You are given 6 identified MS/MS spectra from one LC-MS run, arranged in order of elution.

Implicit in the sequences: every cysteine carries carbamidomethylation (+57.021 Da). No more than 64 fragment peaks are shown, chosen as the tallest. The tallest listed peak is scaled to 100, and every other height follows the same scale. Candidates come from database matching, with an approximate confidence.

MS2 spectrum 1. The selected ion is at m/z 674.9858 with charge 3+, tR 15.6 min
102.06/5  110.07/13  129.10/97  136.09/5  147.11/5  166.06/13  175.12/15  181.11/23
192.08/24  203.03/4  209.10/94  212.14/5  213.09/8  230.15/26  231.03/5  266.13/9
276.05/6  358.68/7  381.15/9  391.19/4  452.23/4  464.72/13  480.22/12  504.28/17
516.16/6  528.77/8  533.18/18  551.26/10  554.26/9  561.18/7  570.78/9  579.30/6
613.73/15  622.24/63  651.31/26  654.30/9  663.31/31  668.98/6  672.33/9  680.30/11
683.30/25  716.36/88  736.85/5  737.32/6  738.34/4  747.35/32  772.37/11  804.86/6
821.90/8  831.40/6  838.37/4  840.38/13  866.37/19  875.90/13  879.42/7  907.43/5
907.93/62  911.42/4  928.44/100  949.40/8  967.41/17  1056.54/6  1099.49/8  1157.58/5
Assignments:
y1 175.12
y4 504.28
y6 716.36
y6^2 358.68
y8 928.44
y8^2 464.72
y9 1056.54
y9^2 528.77
y10 1157.58
y10^2 579.30
y12^2 672.33
y13^2 736.85
y14^2 772.37
y15^2 821.90
y16^2 879.42
y17^2 907.93
y18^3 651.31
b2 209.10
b3 266.13
b4 381.15
b5 480.22
b6 551.26
b7 680.30
b8 737.32
b9 866.37
b10 967.41
b13^2 654.30
y8-NH3 911.42
y10-NH3^2 570.78
b10-H2O 949.40
a2 181.11
a5 452.23
a9 838.37
parent-H2O^3 668.98
int. TK-H2O 212.14
int. PD 213.09
int. TK 230.15
imm(E) 102.06
imm(H) 110.07
Rank 1: AHGN[Deamidated]VAEGETKPDPDVTER, 0.99

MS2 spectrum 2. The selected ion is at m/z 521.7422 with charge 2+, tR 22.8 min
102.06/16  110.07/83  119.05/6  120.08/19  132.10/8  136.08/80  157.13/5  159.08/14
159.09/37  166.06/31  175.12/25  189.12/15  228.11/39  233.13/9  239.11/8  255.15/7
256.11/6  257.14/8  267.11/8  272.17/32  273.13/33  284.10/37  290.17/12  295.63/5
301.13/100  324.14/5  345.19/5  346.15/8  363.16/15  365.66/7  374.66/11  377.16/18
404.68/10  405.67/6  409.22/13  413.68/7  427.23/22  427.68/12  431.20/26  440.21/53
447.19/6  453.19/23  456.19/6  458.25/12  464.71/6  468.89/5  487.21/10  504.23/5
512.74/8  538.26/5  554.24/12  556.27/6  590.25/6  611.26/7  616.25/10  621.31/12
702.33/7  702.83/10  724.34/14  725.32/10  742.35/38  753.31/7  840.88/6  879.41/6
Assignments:
y1 132.10
y2 189.12
y3 290.17
y4 427.23
y5 556.27
y6 742.35
y7 879.41
y7^2 440.21
b2 301.13
b3 487.21
b4 616.25
b5 753.31
b5^2 377.16
b6^2 427.68
b7^2 456.19
y4-H2O 409.22
y5-H2O 538.26
y6-H2O 724.34
y7-H2O^2 431.20
b7-H2O^2 447.19
a2 273.13
a5 725.32
parent-H2O^2 512.74
int. TG 159.08
int. HT 239.11
int. EH 267.11
int. HW 324.14
int. HWE 453.19
int. WEHT 554.24
int. HWEH 590.25
imm(E) 102.06
imm(H) 110.07
imm(Y) 136.08
imm(W) 159.09
Rank 1: YHWEHTGL, 0.99

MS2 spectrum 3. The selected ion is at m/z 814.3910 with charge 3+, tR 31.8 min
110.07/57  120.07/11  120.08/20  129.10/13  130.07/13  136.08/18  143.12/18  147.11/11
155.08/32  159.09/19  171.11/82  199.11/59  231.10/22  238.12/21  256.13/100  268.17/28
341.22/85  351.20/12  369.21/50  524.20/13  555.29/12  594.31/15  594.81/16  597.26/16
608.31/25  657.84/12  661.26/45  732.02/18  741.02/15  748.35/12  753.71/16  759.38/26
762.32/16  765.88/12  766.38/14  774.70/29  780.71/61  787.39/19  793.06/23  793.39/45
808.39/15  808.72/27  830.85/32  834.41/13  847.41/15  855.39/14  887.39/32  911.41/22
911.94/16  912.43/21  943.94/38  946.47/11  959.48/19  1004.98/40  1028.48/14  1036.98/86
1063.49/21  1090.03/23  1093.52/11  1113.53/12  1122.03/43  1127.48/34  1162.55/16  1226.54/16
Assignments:
y1 120.07
y5 524.20
y6 661.26
y8 911.41
y10 1127.48
y11 1226.54
y13^2 762.32
y14^2 830.85
y15^2 887.39
y16^2 943.94
y17^2 1036.98
y18^2 1093.52
y19^2 1122.03
y19^3 748.35
y20^3 780.71
b2 199.11
b3 256.13
b4 369.21
b5 555.29
b10^2 608.31
b11^2 657.84
b13^2 765.88
b14^2 834.41
b16^2 959.48
y2-H2O 231.10
y6-CH4SO 597.26
y8-CH4SO 847.41
y10-CH4SO 1063.49
y11-CH4SO 1162.55
y15-CH4SO^2 855.39
y16-CH4SO^2 911.94
y17-CH4SO^2 1004.98
y19-CH4SO^2 1090.03
b3-H2O 238.12
b4-H2O 351.20
a2 171.11
a4 341.22
parent-CH4SO^3 793.06
parent-H2O^3 808.39
parent-NH3^3 808.72
int. PG 155.08
int. PGI 268.17
imm(H) 110.07
imm(W) 159.09
b13^2+i 766.38
parent-CH4SO^3+i 793.39
y16-CH4SO^2+i 912.43
Rank 1: TPGIWLLHCHVTDHIHAGM[Oxidation]ET, 0.99

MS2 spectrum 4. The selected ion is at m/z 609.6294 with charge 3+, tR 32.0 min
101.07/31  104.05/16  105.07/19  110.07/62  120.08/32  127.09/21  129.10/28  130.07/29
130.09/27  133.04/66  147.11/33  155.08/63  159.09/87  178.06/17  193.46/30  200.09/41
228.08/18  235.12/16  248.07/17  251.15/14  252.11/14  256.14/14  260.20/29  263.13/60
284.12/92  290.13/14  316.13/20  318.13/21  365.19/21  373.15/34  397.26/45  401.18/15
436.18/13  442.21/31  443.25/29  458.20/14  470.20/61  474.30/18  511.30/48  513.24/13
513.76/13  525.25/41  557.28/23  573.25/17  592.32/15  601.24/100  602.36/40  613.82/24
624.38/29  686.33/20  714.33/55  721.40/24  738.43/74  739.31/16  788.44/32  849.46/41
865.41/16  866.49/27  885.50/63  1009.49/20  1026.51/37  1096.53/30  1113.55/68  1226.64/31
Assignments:
y1 147.11
y2 260.20
y3 397.26
y4 511.30
y5 624.38
y6 738.43
y7 866.49
y8 1026.51
y8^2 513.76
y9 1113.55
y9^2 557.28
y10 1226.64
y10^2 613.82
y14^2 865.41
b2 155.08
b3 284.12
b4 470.20
b5 601.24
b6 714.33
y1-H2O 129.10
y1-NH3 130.09
y6-NH3 721.40
y7-NH3 849.46
y8-NH3 1009.49
y9-NH3 1096.53
a2 127.09
a4 442.21
a5 573.25
a6 686.33
int. SC 248.07
int. HL 251.15
int. NH 252.11
int. WM-CO 290.13
int. EW 316.13
int. WM 318.13
int. LNH 365.19
int. GEW 373.15
imm(Q) 101.07
imm(M) 104.05
imm(H) 110.07
imm(C(cam)) 133.04
imm(W) 159.09
Rank 1: PGEWMLSCQNLNHLK, 0.99

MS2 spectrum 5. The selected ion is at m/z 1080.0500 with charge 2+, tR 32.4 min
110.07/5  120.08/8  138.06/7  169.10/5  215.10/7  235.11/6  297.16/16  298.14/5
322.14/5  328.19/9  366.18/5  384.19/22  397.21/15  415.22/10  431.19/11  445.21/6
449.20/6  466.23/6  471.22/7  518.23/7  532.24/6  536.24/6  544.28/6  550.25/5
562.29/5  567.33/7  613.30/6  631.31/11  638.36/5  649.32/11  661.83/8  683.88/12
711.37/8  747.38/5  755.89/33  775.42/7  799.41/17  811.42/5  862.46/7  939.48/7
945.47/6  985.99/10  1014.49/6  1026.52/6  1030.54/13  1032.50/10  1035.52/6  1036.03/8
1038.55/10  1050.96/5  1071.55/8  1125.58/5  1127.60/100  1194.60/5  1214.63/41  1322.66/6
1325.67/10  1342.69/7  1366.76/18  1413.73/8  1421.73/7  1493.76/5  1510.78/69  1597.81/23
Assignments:
y5 567.33
y6 638.36
y7 775.42
y8 862.46
y10 1030.54
y11 1127.60
y12 1214.63
y13 1342.69
y14 1413.73
y15 1510.78
y15^2 755.89
y16 1597.81
y16^2 799.41
b2 215.10
b3 328.19
b4 415.22
b5 562.29
b6 649.32
b9 945.47
b10 1032.50
b19^2 985.99
b20^2 1035.52
y13-NH3 1325.67
y15-NH3 1493.76
y15-NH3^2 747.38
b4-H2O 397.21
b5-H2O 544.28
b6-H2O 631.31
b10-H2O 1014.49
b20-H2O^2 1026.52
parent-NH3^2 1071.55
int. PA 169.10
int. SF 235.11
int. PAQ 297.16
int. SFS 322.14
int. SPAQ 384.19
imm(H) 110.07
imm(F) 120.08
b20^2+i 1036.03
Rank 1: VDLSFSPAQSPPASHAHLQVA, 0.99

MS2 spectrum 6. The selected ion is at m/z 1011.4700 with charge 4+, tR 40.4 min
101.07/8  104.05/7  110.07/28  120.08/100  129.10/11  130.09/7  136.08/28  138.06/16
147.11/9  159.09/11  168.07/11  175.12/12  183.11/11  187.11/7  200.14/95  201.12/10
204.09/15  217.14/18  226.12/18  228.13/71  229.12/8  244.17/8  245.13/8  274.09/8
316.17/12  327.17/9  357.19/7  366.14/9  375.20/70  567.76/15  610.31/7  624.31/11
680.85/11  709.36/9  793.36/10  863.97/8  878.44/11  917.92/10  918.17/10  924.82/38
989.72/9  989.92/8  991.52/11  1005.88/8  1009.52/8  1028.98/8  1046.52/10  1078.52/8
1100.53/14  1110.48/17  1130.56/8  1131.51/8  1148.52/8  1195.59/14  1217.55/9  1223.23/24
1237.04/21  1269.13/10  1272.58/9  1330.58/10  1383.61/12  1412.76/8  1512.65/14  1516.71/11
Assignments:
y1 147.11
y7 793.36
y10 1110.48
y12 1383.61
y13 1512.65
y22^2 1237.04
y32^3 1223.23
b2 228.13
b3 375.20
b31^3 1217.55
y1-H2O 129.10
y1-NH3 130.09
b3-H2O 357.19
a2 200.14
int. SL-H2O 183.11
int. SL 201.12
int. PQ 226.12
int. VE 229.12
int. PQT 327.17
imm(Q) 101.07
imm(M) 104.05
imm(H) 110.07
imm(F) 120.08
imm(Y) 136.08
imm(W) 159.09
Rank 1: NLFPQTSLTLHMWPDTEGTFNVECLTTDHYTGGMK at M+1, 0.90

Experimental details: Sampled organism(s): Homo sapiens. The sample: material: blood plasma. The data were collected using HCD fragmentation.